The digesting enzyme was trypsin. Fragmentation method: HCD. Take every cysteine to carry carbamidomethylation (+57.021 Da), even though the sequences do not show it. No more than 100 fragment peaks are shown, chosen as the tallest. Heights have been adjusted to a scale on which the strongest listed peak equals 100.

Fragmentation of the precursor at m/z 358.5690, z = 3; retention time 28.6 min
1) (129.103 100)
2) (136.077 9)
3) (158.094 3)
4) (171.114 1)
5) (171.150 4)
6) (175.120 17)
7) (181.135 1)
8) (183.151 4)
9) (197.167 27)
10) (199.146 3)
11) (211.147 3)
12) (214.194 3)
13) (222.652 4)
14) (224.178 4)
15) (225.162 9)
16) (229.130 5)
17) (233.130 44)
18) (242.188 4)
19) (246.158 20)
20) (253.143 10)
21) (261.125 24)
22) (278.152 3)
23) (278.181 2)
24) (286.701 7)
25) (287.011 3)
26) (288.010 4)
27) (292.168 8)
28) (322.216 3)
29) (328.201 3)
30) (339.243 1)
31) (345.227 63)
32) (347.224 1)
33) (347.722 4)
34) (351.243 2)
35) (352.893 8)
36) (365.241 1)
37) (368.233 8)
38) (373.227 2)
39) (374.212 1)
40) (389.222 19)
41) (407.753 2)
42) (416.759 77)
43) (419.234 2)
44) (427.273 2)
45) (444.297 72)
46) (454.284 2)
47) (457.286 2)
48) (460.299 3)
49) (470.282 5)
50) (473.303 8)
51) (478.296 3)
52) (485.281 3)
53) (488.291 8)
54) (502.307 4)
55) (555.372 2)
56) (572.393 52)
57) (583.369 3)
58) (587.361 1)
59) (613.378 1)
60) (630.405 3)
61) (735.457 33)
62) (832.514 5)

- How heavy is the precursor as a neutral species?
  Multiplying (m/z − 1.00728) by 3 gives a neutral mass of 1072.685 Da.

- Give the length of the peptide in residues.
  9 residues.

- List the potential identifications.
  * KIPYKVVAR (confident)

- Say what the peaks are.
  136.077: Imm-Y; 158.094: y1-NH3; 171.114: int VA; 171.150: int VV-CO; 175.120: y1; 183.151: int IP-CO; 199.146: int VV; 211.147: int IP; 214.194: a2; 222.652: y4²⁺; 224.178: b2-H2O; 225.162: b2-NH3; 229.130: y2-NH3; 233.130: int PY-CO; 242.188: b2; 246.158: y2; 261.125: int PY; 286.701: y5²⁺; 292.168: int YK; 322.216: b3-NH3; 328.201: y3-NH3; 339.243: b3; 345.227: y3; 352.893: p-NH3³⁺; 365.241: b6²⁺; 368.233: y6²⁺; 374.212: int IPY; 389.222: int PYK; 416.759: y7²⁺; 427.273: y4-NH3; 444.297: y4; 473.303: y8²⁺; 485.281: b4-NH3; 488.291: int PYKV; 502.307: b4; 555.372: y5-NH3; 572.393: y5; 587.361: int PYKVV; 613.378: b5-NH3; 630.405: b5; 735.457: y6; 832.514: y7

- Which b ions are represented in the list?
  b2, b3, b4, b5 and b6.